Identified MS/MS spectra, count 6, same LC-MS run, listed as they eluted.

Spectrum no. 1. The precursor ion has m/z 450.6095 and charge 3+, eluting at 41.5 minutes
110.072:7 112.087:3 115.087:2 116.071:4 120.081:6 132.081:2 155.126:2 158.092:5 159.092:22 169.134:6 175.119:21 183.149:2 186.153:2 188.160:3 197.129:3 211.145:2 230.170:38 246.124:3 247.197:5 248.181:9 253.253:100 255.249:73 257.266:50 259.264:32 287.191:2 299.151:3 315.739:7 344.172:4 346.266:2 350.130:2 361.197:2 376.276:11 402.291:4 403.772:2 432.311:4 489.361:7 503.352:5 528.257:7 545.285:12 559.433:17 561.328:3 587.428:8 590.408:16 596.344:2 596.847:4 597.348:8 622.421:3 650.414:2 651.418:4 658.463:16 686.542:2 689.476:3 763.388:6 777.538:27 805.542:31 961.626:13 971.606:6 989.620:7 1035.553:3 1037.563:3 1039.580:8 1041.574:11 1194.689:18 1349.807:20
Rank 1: (tmt)-K(tmt)AFPSWR (98%)
PTMs: a TMT 6/10/11-plex tag on the N-terminus and a TMT 6/10/11-plex tag on K1
Molecular formula: C59[13C]8H102N14[15N]2O13
Monoisotopic mass: 1348.8021 Da
Order taken from the database: P4-S5
Fragment matches:
110.072 7 ?
112.087 3 R-17 immonium
115.087 2 ?
116.071 4 ?
120.081 6 F immonium
132.081 2 ?
155.126 2 ?
158.092 5 y1-17
159.092 22 W immonium
169.134 6 ?
175.119 21 y1
183.149 2 ?
186.153 2 ?
188.160 3 ?
197.129 3 ?
211.145 2 ?
230.170 38 tag ion
246.124 3 ?
247.197 5 ?
248.181 9 ?
253.253 100 ?
255.249 73 ?
257.266 50 ?
259.264 32 ?
287.191 2 ?
299.151 3 ?
315.739 7 ?
344.172 4 y2-17
346.266 2 ?
350.130 2 ?
361.197 2 y2
376.276 11 ?
402.291 4 ?
403.772 2 ?
432.311 4 ?
489.361 7 ?
503.352 5 ?
528.257 7 y4-17
545.285 12 y4
559.433 17 a1
561.328 3 ?
587.428 8 b1
590.408 16 ?
596.344 2 ?
596.847 4 ?
597.348 8 ?
622.421 3 ?
650.414 2 ?
651.418 4 ?
658.463 16 b2
686.542 2 ?
689.476 3 ?
763.388 6 y6
777.538 27 a3
805.542 31 b3
961.626 13 a5
971.606 6 b5-18
989.620 7 b5
1035.553 3 ?
1037.563 3 ?
1039.580 8 ?
1041.574 11 ?
1194.689 18 ?
1349.807 20 prec

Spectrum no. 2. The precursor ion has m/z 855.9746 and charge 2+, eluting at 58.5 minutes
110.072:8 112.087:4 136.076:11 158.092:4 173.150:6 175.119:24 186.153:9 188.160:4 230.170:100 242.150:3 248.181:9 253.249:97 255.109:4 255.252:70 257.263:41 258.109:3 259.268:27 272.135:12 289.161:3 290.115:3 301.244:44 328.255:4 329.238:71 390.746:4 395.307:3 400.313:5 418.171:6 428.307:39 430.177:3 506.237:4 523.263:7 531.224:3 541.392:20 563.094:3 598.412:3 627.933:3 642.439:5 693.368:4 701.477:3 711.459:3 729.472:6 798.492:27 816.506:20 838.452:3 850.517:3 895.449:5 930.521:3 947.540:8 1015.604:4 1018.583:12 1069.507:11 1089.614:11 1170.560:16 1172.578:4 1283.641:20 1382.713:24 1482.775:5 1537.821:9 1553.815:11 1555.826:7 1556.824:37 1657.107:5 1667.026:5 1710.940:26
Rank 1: (tmt)-VVLTSSMAAVAYNR (99%)
PTMs: a TMT 6/10/11-plex tag on the N-terminus
Molecular formula: C72[13C]4H128N19[15N]O22S
Monoisotopic mass: 1709.9337 Da
Species: Pisum sativum
Order taken from the database: A11-Y12
Fragment matches:
110.072 8 ?
112.087 4 R-17 immonium
136.076 11 Y immonium
158.092 4 y1-17
173.150 6 ?
175.119 24 y1
186.153 9 ?
188.160 4 ?
230.170 100 tag ion
242.150 3 internal AAV
248.181 9 ?
253.249 97 ?
255.109 4 ?
255.252 70 ?
257.263 41 ?
258.109 3 ?
259.268 27 ?
272.135 12 y2-17
289.161 3 y2
290.115 3 internal SMA
301.244 44 a1
328.255 4 ?
329.238 71 b1
390.746 4 ?
395.307 3 ?
400.313 5 a2
418.171 6 ?
428.307 39 b2
430.177 3 ?
506.237 4 y4-17
523.263 7 y4
531.224 3 ?
541.392 20 b3
563.094 3 ?
598.412 3 ?
627.933 3 ?
642.439 5 b4
693.368 4 y6
701.477 3 a5
711.459 3 b5-18
729.472 6 b5
798.492 27 b6-18
816.506 20 b6
838.452 3 ?
850.517 3 ?
895.449 5 y8
930.521 3 ?
947.540 8 b7
1015.604 4 ?
1018.583 12 b8
1069.507 11 y10
1089.614 11 b9
1170.560 16 y11
1172.578 4 ?
1283.641 20 y12
1382.713 24 y13
1482.775 5 ?
1537.821 9 ?
1553.815 11 ?
1555.826 7 ?
1556.824 37 ?
1657.107 5 ?
1667.026 5 ?
1710.940 26 prec

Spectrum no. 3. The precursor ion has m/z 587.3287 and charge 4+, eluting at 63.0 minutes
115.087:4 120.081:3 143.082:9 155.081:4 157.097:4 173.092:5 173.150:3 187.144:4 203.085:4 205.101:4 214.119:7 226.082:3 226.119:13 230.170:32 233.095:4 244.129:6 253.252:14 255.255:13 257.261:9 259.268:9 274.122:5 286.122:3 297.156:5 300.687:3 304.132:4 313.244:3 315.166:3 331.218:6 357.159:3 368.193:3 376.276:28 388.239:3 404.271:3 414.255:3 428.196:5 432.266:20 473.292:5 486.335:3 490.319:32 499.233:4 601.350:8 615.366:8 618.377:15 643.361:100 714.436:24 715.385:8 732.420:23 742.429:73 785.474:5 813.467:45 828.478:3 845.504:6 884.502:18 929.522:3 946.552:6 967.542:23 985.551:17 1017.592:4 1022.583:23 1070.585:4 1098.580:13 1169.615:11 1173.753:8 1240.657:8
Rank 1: (tmt)-TTPGGVAATMAAAATLNQNK(tmt) (99%)
PTMs: a TMT 6/10/11-plex tag on the N-terminus and a TMT 6/10/11-plex tag on K20
Molecular formula: C94[13C]8H174N26[15N]2O32S
Monoisotopic mass: 2345.2779 Da
Species: Pisum sativum
Order taken from the database: P3-G5, M10-A13
Fragment matches:
115.087 4 internal AA-28
120.081 3 ?
143.082 9 internal AA
155.081 4 internal PG
157.097 4 internal GV
173.092 5 internal AT
173.150 3 ?
187.144 4 ?
203.085 4 internal MA
205.101 4 internal TM-28
214.119 7 internal GGV
226.082 3 ?
226.119 13 internal AAT-18
230.170 32 tag ion
233.095 4 internal TM
244.129 6 internal AAT
253.252 14 ?
255.255 13 ?
257.261 9 ?
259.268 9 ?
274.122 5 internal MAA
286.122 3 internal ATM-18
297.156 5 ?
300.687 3 ?
304.132 4 internal ATM
313.244 3 ?
315.166 3 internal AAAT
331.218 6 b1
357.159 3 ?
368.193 3 ?
376.276 28 y1
388.239 3 ?
404.271 3 a2
414.255 3 b2-18
428.196 5 ?
432.266 20 b2
473.292 5 y2-17
486.335 3 ?
490.319 32 y2
499.233 4 ?
601.350 8 y3-17
615.366 8 a5
618.377 15 y3
643.361 100 b5
714.436 24 a6
715.385 8 ?
732.420 23 y4
742.429 73 b6
785.474 5 a7
813.467 45 b7
828.478 3 y5-17
845.504 6 y5
884.502 18 b8
929.522 3 y6-17
946.552 6 y6
967.542 23 b9-18
985.551 17 b9
1017.592 4 y7
1022.583 23 ?
1070.585 4 ?
1098.580 13 b10-18
1169.615 11 b11-18
1173.753 8 ?
1240.657 8 b12-18

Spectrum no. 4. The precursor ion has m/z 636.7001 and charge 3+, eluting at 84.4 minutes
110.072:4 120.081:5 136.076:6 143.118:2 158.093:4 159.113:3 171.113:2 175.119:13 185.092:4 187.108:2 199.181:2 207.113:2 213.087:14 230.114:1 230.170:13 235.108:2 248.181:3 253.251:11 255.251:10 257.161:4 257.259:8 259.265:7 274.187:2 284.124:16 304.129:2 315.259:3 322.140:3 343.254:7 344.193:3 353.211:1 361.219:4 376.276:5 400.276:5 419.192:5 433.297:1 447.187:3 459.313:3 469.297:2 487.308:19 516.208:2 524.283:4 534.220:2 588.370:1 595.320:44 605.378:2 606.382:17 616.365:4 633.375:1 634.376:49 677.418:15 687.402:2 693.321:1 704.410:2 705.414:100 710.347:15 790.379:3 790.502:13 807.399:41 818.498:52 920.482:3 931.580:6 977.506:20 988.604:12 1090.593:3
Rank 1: (tmt)-LGSFALIGLPDAYSVR (99%)
PTMs: a TMT 6/10/11-plex tag on the N-terminus
Molecular formula: C86[13C]4H143N20[15N]O24
Monoisotopic mass: 1907.0719 Da
Species: Pisum sativum
Order taken from the database: none
Fragment matches:
110.072 4 ?
120.081 5 F immonium
136.076 6 Y immonium
143.118 2 internal IG-28
158.093 4 y1-17
159.113 3 internal SV-28
171.113 2 internal IG
175.119 13 y1
185.092 4 internal PD-28
187.108 2 internal SV
199.181 2 ?
207.113 2 internal SF-28
213.087 14 internal PD
230.114 1 ?
230.170 13 tag ion
235.108 2 internal SF
248.181 3 ?
253.251 11 ?
255.251 10 ?
257.161 4 y2-17
257.259 8 ?
259.265 7 ?
274.187 2 y2
284.124 16 internal PDA
304.129 2 internal AYS-18
315.259 3 a1
322.140 3 internal AYS
343.254 7 b1
344.193 3 y3-17
353.211 1 ?
361.219 4 y3
376.276 5 ?
400.276 5 b2
419.192 5 ?
433.297 1 ?
447.187 3 internal PDAY
459.313 3 a3
469.297 2 b3-18
487.308 19 b3
516.208 2 ?
524.283 4 y4
534.220 2 internal PDAYS
588.370 1 ?
595.320 44 y5
605.378 2 ?
606.382 17 a4
616.365 4 b4-18
633.375 1 ?
634.376 49 b4
677.418 15 a5
687.402 2 b5-18
693.321 1 y6-17
704.410 2 ?
705.414 100 b5
710.347 15 y6
790.379 3 y7-17
790.502 13 a6
807.399 41 y7
818.498 52 b6
920.482 3 y8
931.580 6 b7
977.506 20 y9
988.604 12 b8
1090.593 3 y10

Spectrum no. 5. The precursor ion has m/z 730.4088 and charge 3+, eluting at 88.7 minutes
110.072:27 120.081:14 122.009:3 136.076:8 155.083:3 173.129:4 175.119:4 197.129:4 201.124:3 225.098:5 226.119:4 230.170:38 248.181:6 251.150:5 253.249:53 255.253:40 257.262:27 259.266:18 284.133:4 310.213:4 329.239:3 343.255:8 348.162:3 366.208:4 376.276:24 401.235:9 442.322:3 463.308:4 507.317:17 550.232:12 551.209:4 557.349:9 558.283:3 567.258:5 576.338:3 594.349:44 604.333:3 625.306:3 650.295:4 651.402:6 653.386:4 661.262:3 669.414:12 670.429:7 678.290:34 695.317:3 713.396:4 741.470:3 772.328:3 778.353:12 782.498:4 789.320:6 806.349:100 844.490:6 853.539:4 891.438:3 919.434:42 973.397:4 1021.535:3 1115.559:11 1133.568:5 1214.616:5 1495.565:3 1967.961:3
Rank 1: [+229.1629]-GNC[+45.9877]QQIITVLLHSMK[+229.1629] (90%)
Species: Pisum sativum
Fragment matches:
110.072 27 H immonium
120.081 14 ?
122.009 3 ?
136.076 8 ?
155.083 3 ?
173.129 4 internal TV-28
175.119 4 ?
197.129 4 ?
201.124 3 internal TV
225.098 5 internal HS
226.119 4 ?
230.170 38 tag ion
248.181 6 ?
251.150 5 internal LH
253.249 53 ?
255.253 40 ?
257.262 27 ?
259.266 18 ?
284.133 4 ?
310.213 4 ?
329.239 3 ?
343.255 8 ?
348.162 3 ?
366.208 4 y4^2
376.276 24 y1
401.235 9 b2
442.322 3 ?
463.308 4 ?
507.317 17 y2
550.232 12 b3
551.209 4 ?
557.349 9 ?
558.283 3 ?
567.258 5 ?
576.338 3 y3-18
594.349 44 y3
604.333 3 ?
625.306 3 ?
650.295 4 a4
651.402 6 ?
653.386 4 ?
661.262 3 b4-17
669.414 12 ?
670.429 7 ?
678.290 34 b4
695.317 3 ?
713.396 4 y4-18
741.470 3 ?
772.328 3 ?
778.353 12 a5
782.498 4 ?
789.320 6 b5-17
806.349 100 b5
844.490 6 y5
853.539 4 ?
891.438 3 a6
919.434 42 b6
973.397 4 ?
1021.535 3 ?
1115.559 11 b8-18
1133.568 5 b8
1214.616 5 b9-18
1495.565 3 ?
1967.961 3 ?

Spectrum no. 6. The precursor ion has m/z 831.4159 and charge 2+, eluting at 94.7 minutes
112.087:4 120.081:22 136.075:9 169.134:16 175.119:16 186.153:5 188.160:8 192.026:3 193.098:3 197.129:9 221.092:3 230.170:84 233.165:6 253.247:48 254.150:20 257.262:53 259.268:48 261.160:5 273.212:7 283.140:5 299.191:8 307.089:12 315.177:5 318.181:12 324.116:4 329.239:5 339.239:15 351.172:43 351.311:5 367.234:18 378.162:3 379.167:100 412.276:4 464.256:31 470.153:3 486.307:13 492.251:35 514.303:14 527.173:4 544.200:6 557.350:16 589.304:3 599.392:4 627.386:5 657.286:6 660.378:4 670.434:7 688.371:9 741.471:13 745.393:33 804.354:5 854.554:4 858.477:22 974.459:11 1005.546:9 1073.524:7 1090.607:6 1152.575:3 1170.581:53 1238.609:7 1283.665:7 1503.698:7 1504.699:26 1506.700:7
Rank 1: [+229.1629]-C[+45.9877]IPVGLFIGYC[+45.9877]R (90%)
Fragment matches:
112.087 4 R-17 immonium
120.081 22 F immonium
136.075 9 Y immonium
169.134 16 internal PV-28
175.119 16 y1
186.153 5 ?
188.160 8 ?
192.026 3 ?
193.098 3 internal GY-28
197.129 9 internal PV
221.092 3 internal GY
230.170 84 tag ion
233.165 6 internal LF-28
253.247 48 ?
254.150 20 internal PVG
257.262 53 ?
259.268 48 ?
261.160 5 internal LF
273.212 7 ?
283.140 5 ?
299.191 8 ?
307.089 12 y2-17
315.177 5 ?
318.181 12 internal GLF
324.116 4 y2
329.239 5 ?
339.239 15 ?
351.172 43 a1
351.311 5 ?
367.234 18 internal IPVG
378.162 3 ?
379.167 100 b1
412.276 4 ?
464.256 31 a2
470.153 3 y3-17
486.307 13 ?
492.251 35 b2
514.303 14 internal PVGLF
527.173 4 y4-17
544.200 6 y4
557.350 16 ?
589.304 3 b3
599.392 4 ?
627.386 5 internal PVGLFI
657.286 6 y5
660.378 4 a4
670.434 7 ?
688.371 9 b4
741.471 13 ?
745.393 33 b5
804.354 5 y6
854.554 4 ?
858.477 22 b6
974.459 11 y8
1005.546 9 b7
1073.524 7 y9
1090.607 6 ?
1152.575 3 ?
1170.581 53 y10
1238.609 7 ?
1283.665 7 y11
1503.698 7 ?
1504.699 26 ?
1506.700 7 ?

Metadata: The specimen is from Lathyrus oleraceus subsp. oleraceus. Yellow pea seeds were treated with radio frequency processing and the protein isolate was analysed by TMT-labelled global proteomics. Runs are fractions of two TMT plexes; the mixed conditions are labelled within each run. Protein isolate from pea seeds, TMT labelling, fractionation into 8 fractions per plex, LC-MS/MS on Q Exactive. Experimental condition: material: seed protein isolate. The proteins had been digested by trypsin. Measured on Q Exactive.